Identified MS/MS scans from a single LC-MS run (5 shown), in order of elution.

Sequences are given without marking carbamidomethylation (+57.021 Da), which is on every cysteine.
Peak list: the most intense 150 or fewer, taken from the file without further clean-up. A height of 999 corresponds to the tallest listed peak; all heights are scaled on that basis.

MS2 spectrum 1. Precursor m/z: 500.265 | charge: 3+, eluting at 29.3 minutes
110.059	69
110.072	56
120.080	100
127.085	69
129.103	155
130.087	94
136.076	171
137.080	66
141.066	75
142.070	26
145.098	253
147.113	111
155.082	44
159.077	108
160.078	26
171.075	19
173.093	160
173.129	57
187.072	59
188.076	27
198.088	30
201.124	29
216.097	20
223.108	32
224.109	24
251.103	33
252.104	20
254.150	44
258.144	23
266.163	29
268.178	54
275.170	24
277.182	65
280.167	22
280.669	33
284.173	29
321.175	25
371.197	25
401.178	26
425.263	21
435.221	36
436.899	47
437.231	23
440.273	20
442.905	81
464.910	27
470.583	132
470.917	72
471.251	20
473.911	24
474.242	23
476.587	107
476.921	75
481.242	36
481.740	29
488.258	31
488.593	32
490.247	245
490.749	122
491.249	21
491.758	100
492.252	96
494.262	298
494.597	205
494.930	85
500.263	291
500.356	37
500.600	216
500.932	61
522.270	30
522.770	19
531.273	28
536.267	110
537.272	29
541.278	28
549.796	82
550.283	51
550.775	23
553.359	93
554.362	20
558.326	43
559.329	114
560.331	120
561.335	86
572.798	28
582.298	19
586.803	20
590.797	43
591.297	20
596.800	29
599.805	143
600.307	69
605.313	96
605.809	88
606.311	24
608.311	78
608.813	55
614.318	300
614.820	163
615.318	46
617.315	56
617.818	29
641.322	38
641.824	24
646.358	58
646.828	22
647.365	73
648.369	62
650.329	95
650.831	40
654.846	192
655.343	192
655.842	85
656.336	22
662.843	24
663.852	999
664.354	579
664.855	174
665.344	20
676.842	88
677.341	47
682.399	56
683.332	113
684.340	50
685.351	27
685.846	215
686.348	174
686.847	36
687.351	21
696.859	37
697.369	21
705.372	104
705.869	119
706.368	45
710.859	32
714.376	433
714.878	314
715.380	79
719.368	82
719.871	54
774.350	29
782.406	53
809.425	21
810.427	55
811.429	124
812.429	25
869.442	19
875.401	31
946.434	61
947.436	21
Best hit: ATVEREMELRHK
Match probability: 0.99
Calculated mass: 1497.7722 Da; Backbone bonds with an ion: 9 of 11; From protein: ATPase family AAA domain-containing protein 3A (Atad3a, Q925I1)
Fragment annotation:
mz,ion
110.072,H immonium
129.103,y1-H2O
130.087,y1-NH3
145.098,a2
147.113,y1
155.082,b2-H2O
173.093,b2
173.129,int(TV-CO)
201.124,int(TV)
254.150,b3-H2O
266.163,y2-H2O
277.182,y4++
284.173,y2
440.273,y3
442.905,y10+++
476.587,y11+++
476.921,y11+++ M+1
494.262,p-H2O+++
494.597,p-H2O+++ M+1
494.930,p-H2O+++ M+2
500.263,p+++
500.600,p+++ M+1
500.932,p+++ M+2
541.278,y8-NH3++
549.796,y8++
553.359,y4
554.362,y4 M+1
605.313,y9-H2O++
605.809,y9-H2O++ M+1
606.311,y9-H2O++ M+2
608.311,b10++
608.813,b10++ M+1
614.318,y9++
614.820,y9++ M+1
615.318,y9++ M+2
654.846,y10-H2O++
655.343,y10-NH3++
655.842,y10-NH3++ M+1
663.852,y10++
664.354,y10++ M+1
664.855,y10++ M+2
676.842,b11++
677.341,b11++ M+1
682.399,y5
705.372,y11-H2O++
705.869,y11-NH3++
706.368,y11-NH3++ M+1
714.376,y11++
714.878,y11++ M+1
715.380,y11++ M+2
946.434,b8
947.436,b8 M+1

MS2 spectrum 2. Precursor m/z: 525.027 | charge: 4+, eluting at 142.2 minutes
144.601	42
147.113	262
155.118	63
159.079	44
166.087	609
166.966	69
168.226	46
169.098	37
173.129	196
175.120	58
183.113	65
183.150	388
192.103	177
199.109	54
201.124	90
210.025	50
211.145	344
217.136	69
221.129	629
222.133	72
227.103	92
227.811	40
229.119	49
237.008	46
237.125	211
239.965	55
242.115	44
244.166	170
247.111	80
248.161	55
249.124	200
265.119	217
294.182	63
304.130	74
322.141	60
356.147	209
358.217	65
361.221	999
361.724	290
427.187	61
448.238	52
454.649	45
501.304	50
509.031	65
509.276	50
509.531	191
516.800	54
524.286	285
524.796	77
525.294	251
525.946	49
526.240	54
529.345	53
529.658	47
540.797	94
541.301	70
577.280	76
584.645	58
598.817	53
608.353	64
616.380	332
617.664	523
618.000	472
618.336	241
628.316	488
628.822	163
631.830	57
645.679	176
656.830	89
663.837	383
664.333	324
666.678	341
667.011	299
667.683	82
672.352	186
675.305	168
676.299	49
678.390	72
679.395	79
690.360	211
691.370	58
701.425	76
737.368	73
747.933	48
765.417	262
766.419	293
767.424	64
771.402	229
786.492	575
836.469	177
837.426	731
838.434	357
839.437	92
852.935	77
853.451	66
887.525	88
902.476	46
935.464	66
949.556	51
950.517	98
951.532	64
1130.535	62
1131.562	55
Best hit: VM[+15.9949]VSRAEIDMLDIRASFK
Match probability: 0.98
Calculated mass: 2096.0758 Da; Backbone bonds with an ion: 11 of 17; From protein: Annexin A4 (Anxa4, P97429)
Fragment annotation:
mz,ion
147.113,y1
183.113,b2-CH4SO
247.111,b2
294.182,y2
361.221,y6++
361.724,y6++ M+1
509.031,p-CH4SO++++
540.797,y9++
541.301,y9++ M+1
584.645,y15+++
608.353,y5
617.664,y16+++
618.000,y16+++ M+1
618.336,y16+++ M+2
666.678,y17+++
667.011,y17+++ M+1
836.469,y7
902.476,b8
949.556,y8
1130.535,b10-H2O

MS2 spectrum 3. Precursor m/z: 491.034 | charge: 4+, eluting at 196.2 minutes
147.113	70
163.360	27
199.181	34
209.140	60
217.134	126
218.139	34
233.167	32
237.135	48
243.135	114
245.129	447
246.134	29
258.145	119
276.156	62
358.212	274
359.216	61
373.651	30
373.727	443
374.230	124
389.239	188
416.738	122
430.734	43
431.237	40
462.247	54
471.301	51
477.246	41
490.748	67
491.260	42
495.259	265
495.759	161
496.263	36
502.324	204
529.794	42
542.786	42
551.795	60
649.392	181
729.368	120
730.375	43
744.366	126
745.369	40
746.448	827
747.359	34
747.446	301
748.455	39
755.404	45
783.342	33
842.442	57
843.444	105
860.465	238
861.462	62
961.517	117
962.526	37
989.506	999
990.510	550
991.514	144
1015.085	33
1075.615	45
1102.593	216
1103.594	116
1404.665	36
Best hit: FSARPSTIELIPFIIEK
Match probability: 0.99
Calculated mass: 1960.1033 Da; Backbone bonds with an ion: 10 of 16; From protein: 2-hydroxyacyl-CoA lyase 1 (Hacl1, Q9QXE0)
Fragment annotation:
mz,ion
147.113,y1
217.134,int(PF-CO)
218.139,int(PF-CO) M+1
243.135,int(IE)
245.129,int(PF)
246.134,int(PF) M+1
258.145,y2-H2O
276.156,y2
358.212,int(IPF)
359.216,int(IPF) M+1
373.727,y6++
374.230,y6++ M+1
389.239,y3
430.734,b8++
431.237,b8++ M+1
462.247,b4
495.259,b9++
495.759,b9++ M+1
496.263,b9++ M+2
502.324,y4
551.795,b10++
649.392,y5
729.368,b7-H2O
730.375,b7-H2O M+1
746.448,y6
747.446,y6 M+1
748.455,y6 M+2
843.444,b8-NH3
860.465,b8
861.462,b8 M+1
961.517,a9
962.526,a9 M+1
989.506,b9
990.510,b9 M+1
991.514,b9 M+2
1102.593,b10
1103.594,b10 M+1

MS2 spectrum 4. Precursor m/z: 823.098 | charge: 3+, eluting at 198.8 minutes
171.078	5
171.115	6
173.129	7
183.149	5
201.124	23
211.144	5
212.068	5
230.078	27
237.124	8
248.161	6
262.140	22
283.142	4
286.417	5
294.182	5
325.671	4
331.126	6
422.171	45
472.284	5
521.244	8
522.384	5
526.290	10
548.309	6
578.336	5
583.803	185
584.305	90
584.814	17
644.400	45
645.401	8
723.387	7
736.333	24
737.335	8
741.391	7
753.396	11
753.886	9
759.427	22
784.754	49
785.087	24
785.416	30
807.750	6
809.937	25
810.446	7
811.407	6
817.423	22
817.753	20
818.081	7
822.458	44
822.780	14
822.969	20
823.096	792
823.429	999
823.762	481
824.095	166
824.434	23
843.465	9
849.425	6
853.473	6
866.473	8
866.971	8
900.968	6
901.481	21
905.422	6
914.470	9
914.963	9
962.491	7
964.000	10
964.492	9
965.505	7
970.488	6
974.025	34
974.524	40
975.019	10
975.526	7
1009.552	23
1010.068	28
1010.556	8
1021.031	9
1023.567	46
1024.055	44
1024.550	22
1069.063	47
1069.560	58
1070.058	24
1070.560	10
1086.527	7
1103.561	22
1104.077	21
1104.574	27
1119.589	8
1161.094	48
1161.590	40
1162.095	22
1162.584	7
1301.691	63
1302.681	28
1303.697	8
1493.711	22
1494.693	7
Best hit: DIFSIRYRDPLEIISQVCDK
Match probability: 0.90
Calculated mass: 2466.2577 Da; Backbone bonds with an ion: 10 of 19; From protein: Immunity-related GTPase family M protein 3 (Igtp, Q9DCE9)
Fragment annotation:
mz,ion
183.149,int(PL-CO)
201.124,a2
211.144,int(PL)
262.140,y2
422.171,y3
521.244,y4
526.290,b8++
583.803,b9++
584.305,b9++ M+1
736.333,y6
737.335,y6 M+1
753.396,b12++
784.754,y19+++
785.087,y19+++ M+1
785.416,y19+++ M+2
809.937,b13++
810.446,b13++ M+1
817.423,p-NH3+++
817.753,p-NH3+++ M+1
818.081,p-NH3+++ M+2
823.096,p+++
823.429,p+++ M+1
823.762,p+++ M+2
824.095,p+++ M+3
849.425,y7
866.473,b14++
866.971,b14++ M+1
900.968,b15-H2O++
901.481,b15-NH3++
962.491,y8
974.025,b16++
974.524,b16++ M+1
975.019,b16++ M+2
975.526,b16++ M+3
1023.567,b17++
1103.561,b18++
1161.094,b19++
1161.590,b19++ M+1
1162.095,b19++ M+2
1301.691,y11

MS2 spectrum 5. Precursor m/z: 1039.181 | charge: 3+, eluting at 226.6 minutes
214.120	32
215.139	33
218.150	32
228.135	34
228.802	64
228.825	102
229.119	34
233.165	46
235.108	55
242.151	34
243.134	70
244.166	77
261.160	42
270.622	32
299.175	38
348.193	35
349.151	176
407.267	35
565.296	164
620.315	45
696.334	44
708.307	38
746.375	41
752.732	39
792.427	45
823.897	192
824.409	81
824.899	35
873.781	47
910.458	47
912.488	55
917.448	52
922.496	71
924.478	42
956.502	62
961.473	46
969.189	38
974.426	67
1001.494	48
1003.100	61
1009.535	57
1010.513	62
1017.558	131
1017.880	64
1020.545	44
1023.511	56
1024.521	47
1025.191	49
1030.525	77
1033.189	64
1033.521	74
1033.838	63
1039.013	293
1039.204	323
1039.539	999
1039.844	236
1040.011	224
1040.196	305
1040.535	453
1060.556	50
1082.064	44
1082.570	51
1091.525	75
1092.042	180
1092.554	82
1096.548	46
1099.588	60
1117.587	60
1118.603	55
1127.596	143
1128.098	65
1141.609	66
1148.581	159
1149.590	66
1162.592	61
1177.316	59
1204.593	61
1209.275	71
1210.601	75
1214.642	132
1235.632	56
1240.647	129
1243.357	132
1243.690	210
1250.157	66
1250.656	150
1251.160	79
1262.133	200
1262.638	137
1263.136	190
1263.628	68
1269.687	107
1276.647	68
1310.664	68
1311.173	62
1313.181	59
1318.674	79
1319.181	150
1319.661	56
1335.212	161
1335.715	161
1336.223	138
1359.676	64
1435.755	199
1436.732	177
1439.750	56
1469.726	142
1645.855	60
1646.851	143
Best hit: AYNMLDIIHAVIDEREFFEIMPSYAK
Match probability: 0.90
Calculated mass: 3114.5195 Da; Backbone bonds with an ion: 10 of 25; From protein: Propionyl-CoA carboxylase beta chain, mitochondrial (Pccb, Q99MN9)
Fragment annotation:
mz,ion
218.150,y2
235.108,b2
349.151,b3
565.296,y5
696.334,y6
708.307,b6
823.897,y13++
917.448,b8-NH3
1033.189,p-H2O+++
1033.521,p-H2O+++ M+1
1091.525,y18++
1210.601,b20++
1262.133,y21++
1262.638,y21++ M+1
1263.136,y21++ M+2
1263.628,y21++ M+3
1318.674,y22++
1319.181,y22++ M+1
1469.726,b13

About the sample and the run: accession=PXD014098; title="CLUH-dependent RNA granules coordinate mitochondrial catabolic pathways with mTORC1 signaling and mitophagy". Derived from Mus musculus. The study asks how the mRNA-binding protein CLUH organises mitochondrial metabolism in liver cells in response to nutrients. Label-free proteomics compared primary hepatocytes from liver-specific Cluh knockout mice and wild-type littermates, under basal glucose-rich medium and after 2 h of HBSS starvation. Conditions of this sample: material: primary hepatocytes; genotype: liver-specific Cluh knockout. Protein digestion was performed with trypsin. Instrument used: Q Exactive. Fragmentation used: HCD.